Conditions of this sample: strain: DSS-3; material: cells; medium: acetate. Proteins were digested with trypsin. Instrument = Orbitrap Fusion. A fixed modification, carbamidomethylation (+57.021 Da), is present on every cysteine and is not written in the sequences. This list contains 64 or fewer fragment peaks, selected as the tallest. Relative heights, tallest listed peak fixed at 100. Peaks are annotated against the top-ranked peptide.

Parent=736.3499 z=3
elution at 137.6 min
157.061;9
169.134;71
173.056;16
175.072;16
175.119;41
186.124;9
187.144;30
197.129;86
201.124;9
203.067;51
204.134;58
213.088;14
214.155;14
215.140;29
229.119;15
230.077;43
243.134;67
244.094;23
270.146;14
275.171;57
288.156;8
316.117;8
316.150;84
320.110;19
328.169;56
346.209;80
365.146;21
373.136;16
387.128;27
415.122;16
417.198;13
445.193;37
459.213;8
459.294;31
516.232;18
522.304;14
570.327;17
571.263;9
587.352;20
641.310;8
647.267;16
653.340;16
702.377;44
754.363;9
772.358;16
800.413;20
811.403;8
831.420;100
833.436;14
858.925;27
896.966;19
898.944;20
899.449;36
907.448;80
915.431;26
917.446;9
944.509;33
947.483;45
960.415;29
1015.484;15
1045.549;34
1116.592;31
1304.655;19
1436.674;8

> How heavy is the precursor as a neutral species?
It is 2206.028 Da, since (m/z − 1.00728) × 3 gives that value.

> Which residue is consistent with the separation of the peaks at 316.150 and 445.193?
Spacing 129.043 -> glutamate (E), residue mass 129.043.

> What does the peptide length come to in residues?
It contains 21 residues.

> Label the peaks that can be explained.
204.134: y2 +GK
275.171: y3 +A
346.209: y4 +A
459.294: y5 +I
587.352: y6 +Q
702.377: y7 +D
831.420: y8 +E
944.509: y9 +I
1045.549: y10 +T
1116.592: y11 +A
1304.655: y13 +GM
203.067: b2 +SD
316.150: b3 +L
445.193: b4 +E
641.310: b6 +PV
772.358: b7 +M
960.415: b9 +MG
186.124: y2-18
570.327: y6-17
175.072: a2
288.156: a3
417.198: a4
169.134: int(PV-28)
187.144: int(TI-28)
197.129: int(PV)
201.124: int(DL-28)
215.140: int(TI)
229.119: int(DL)
243.134: int(LE)
244.094: int(DQ)
320.110: int(MMG)
328.169: int(PVM)
373.136: int(EDQ)
459.213: int(PVMM)
516.232: int(PVMMG)
647.267: int(PVMMGM)

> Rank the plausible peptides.
SDLEPVMMGMATIEDQIAAGK, probability 99%

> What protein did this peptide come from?
Metallo-beta-lactamase family protein (SPO3036, Q5LP16, Ruegeria pomeroyi), residues 613 to 633.

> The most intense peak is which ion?
m/z 831.420 is y8: the last 8 residues (EDQIAAGK), charge 1+.

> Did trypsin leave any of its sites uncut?
Zero missed sites.

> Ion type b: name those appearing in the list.
b2, b3, b4, b6, b7 and b9.